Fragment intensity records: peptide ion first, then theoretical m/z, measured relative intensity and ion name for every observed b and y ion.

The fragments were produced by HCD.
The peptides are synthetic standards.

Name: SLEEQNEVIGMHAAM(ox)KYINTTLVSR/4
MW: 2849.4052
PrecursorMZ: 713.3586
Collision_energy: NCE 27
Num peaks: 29
175.119 10 y1
201.123 100 b2
330.166 30 b3
361.219 9 y3
459.209 10 b4
474.303 7 y4
575.351 12 y5
587.267 6 b5
603.643 36 y16(3+)
641.338 22 y17(3+)
674.361 22 y18(3+)
706.882 15 y12(2+)
717.375 15 y19(3+)
742.401 13 y13(2+)
755.389 52 y20(3+)
790.442 34 y7
798.075 37 y21(3+)
810.930 18 y14(2+)
841.089 39 y22(3+)
876.450 6 y15(2+)
884.104 96 y23(3+)
903.526 16 y8
904.961 39 y16(2+)
961.503 57 y17(2+)
1011.037 27 y18(2+)
1066.589 9 y9
1075.558 10 y19(2+)
1132.580 30 y20(2+)
1194.684 6 y10

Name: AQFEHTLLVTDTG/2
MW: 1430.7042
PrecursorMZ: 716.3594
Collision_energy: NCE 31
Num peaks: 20
177.087 64 y2
200.103 22 b2
292.114 11 y3
347.171 4 b3
393.162 16 y4
414.206 5 b7(2+)
470.748 12 b8(2+)
492.230 3 y5
520.282 8 b9(2+)
570.806 7 b10(2+)
605.314 3 y6
613.273 13 b5
628.320 5 b11(2+)
678.843 5 b12(2+)
714.321 24 b6
827.405 45 b7
940.489 100 b8
1039.557 58 b9
1140.605 8 b10
1255.632 14 b11

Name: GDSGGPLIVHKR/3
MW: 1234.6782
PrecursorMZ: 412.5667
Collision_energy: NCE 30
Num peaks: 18
173.056 32 b2
175.119 25 y1
220.640 8 y3(2+)
260.088 4 b3
270.174 7 y4(2+)
303.214 16 y2
326.716 12 y5(2+)
383.258 9 y6(2+)
431.785 64 y7(2+)
440.273 55 y3
460.295 55 y8(2+)
488.806 45 y9(2+)
532.322 44 y10(2+)
539.341 100 y4
652.425 69 y5
765.509 27 y6
862.562 5 y7
919.584 2 y8

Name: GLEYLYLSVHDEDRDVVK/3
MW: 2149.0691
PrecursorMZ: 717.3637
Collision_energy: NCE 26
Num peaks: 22
147.113 5 y1
171.113 35 b2
246.181 3 y2
300.155 26 b3
345.250 3 y3
366.206 1 y6(2+)
463.219 12 b4
556.770 3 y9(2+)
576.303 10 b5
606.304 5 y10(2+)
616.378 3 y5
649.820 24 y11(2+)
706.362 39 y12(2+)
739.366 4 b6
787.894 100 y13(2+)
844.436 75 y14(2+)
860.447 2 y7
925.968 87 y15(2+)
975.474 1 y8
990.489 61 y16(2+)
1002.489 3 b17(2+)
1112.533 3 y9

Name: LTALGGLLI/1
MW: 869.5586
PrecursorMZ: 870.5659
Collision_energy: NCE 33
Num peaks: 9
215.139 7 b2
245.186 6 y2
286.176 65 b3
399.260 100 b4
456.282 20 b5
472.313 22 y5
513.303 46 b6
626.387 54 b7
739.471 20 b8

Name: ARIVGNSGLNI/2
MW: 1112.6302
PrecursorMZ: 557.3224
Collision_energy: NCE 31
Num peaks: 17
132.102 16 y1
246.145 54 y2
341.230 4 b3
349.701 3 b7(2+)
359.229 2 y3
378.212 10 b8(2+)
434.754 6 b9(2+)
440.298 23 b4
491.775 4 b10(2+)
497.319 4 b5
503.282 1 y5
611.362 20 b6
698.394 13 b7
755.416 77 b8
773.415 1 y8
868.500 100 b9
982.543 34 b10

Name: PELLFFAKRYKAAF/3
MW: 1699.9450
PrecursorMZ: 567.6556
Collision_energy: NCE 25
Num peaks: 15
166.086 22 y1
227.103 41 b2
237.123 5 y2
340.187 16 b3
453.271 5 b4
551.314 7 y9(2+)
551.824 7 b9(2+)
624.848 31 y10(2+)
681.390 34 y11(2+)
697.403 5 b11(2+)
732.922 3 b12(2+)
737.932 100 y12(2+)
755.420 3 y6
768.440 10 b13(2+)
802.453 51 y13(2+)

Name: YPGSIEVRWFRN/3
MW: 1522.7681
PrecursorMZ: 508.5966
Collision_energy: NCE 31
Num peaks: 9
133.061 2 y1
261.123 4 b2
439.243 17 y6(2+)
503.764 3 y7(2+)
560.307 4 y8(2+)
603.823 16 y9(2+)
622.310 2 y4
632.333 100 y10(2+)
680.860 81 y11(2+)

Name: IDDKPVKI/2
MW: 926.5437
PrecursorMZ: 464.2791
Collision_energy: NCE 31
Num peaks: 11
132.102 25 y1
229.118 19 b2
260.197 28 y2
350.224 20 y6(2+)
407.737 35 y7(2+)
456.318 45 y4
584.413 14 y5
668.361 13 b6
699.440 30 y6
796.456 12 b7
814.467 100 y7

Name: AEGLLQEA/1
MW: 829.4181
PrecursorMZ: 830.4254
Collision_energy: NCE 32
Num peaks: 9
201.087 30 b2
219.098 4 y2
258.108 100 b3
347.156 21 y3
371.193 84 b4
460.240 8 y4
484.277 22 b5
612.335 15 b6
741.378 5 b7